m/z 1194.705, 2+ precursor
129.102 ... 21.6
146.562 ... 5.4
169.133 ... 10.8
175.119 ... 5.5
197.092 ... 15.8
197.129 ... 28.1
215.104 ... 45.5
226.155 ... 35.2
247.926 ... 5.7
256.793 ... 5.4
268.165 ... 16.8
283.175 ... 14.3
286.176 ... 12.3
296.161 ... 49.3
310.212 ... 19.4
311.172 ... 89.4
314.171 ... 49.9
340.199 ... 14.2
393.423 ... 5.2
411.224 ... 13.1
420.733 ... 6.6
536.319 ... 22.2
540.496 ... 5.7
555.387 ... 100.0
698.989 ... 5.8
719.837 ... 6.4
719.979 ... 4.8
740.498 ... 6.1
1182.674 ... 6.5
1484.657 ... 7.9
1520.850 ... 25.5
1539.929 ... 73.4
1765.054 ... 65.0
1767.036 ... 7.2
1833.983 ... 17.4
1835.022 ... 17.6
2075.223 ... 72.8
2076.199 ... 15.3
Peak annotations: 555.387: y5, 740.498: y7, 1539.929: y14, 1765.054: y16, 2075.223: y19, 215.104: b2, 314.171: b3, 411.224: b4, 129.102: y1-H2O, 197.092: b2-H2O, 296.161: b3-H2O, 286.176: a3, 169.133: internal VP-CO, 197.129: internal VP, 226.155: internal PK, 283.175: internal GKP, 310.212: internal PVI, 311.172: internal PVN, 340.199: internal NPK, 536.319: internal PVNPK
Putative peptide: [+42.0106]-ATVPVNPKPFLNNLTGKPVIVK, 0.90
Modifications: acetylation on the N-terminus
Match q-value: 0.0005
Residues the ladder does not order: A1-T2, V5-N6, P7-K8, P9-T15, G16-K17, P18-K22

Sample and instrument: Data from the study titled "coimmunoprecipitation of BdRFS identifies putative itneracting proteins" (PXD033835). This one is from Brachypodium distachyon. Conditions of this sample: material: leaf; health: healthy; extract: co-immunoprecipitation eluate, in-gel trypsin digest. Digestion: trypsin. These spectra were measured on Q Exactive HF. Multiply charged fragments may be listed at their singly charged m/z, since the data were charge-deconvoluted.